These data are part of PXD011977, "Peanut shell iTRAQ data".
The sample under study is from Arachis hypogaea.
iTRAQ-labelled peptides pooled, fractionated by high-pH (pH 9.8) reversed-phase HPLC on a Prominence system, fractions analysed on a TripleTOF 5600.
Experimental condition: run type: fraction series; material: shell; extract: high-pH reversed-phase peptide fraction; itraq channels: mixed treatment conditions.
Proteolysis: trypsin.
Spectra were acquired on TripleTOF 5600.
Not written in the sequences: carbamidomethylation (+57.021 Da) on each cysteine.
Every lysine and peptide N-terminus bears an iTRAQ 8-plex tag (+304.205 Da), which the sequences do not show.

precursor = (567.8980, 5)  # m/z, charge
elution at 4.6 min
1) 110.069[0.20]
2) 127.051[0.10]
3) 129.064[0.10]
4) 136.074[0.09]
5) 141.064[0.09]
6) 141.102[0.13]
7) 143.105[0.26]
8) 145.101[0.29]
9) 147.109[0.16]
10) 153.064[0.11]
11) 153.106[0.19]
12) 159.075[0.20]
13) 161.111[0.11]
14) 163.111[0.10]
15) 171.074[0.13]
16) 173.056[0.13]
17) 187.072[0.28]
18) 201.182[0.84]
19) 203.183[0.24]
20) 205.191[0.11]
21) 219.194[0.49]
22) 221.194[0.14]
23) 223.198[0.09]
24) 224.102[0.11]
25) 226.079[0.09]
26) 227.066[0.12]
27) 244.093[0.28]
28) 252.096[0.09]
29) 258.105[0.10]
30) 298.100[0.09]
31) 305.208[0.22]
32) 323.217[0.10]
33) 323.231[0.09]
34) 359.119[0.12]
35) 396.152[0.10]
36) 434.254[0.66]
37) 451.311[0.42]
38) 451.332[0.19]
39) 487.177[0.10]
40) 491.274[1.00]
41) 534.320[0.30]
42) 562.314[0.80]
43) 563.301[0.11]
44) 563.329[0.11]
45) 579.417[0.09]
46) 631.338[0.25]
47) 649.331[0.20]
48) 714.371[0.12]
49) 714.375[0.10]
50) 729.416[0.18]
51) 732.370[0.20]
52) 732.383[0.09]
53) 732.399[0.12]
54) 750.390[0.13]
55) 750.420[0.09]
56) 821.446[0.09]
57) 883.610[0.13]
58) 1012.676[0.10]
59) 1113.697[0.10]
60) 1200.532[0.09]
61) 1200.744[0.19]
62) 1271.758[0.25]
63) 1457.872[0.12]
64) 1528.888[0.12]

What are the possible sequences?
EGASTAGDQDAAGEASTEKK, confident, 99%

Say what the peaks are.
ion	m/z
b2	491.274
b3	562.314
b1	434.254
y1	451.311
a3	534.320
internal AGD	244.093
b4-H2O	631.338
y6	1271.758
b4	649.331
y5	1200.744
y8^2	729.416
y2	883.610
b5	750.390
internal DQD	359.119
y9	1528.888
y3	1012.676
internal DAA	258.105
y4	1113.697
b5-H2O	732.383
b6	821.446

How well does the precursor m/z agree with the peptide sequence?
Theoretical m/z 567.9005; mass error -4.4 ppm.

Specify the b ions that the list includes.
b1, b2, b3, b4, b5 and b6.

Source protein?
Co-chaperone protein p23 (Ahy_A02g005066, A0A445E5M1), residues 165 to 184; it is shared, with other genes numbering 1.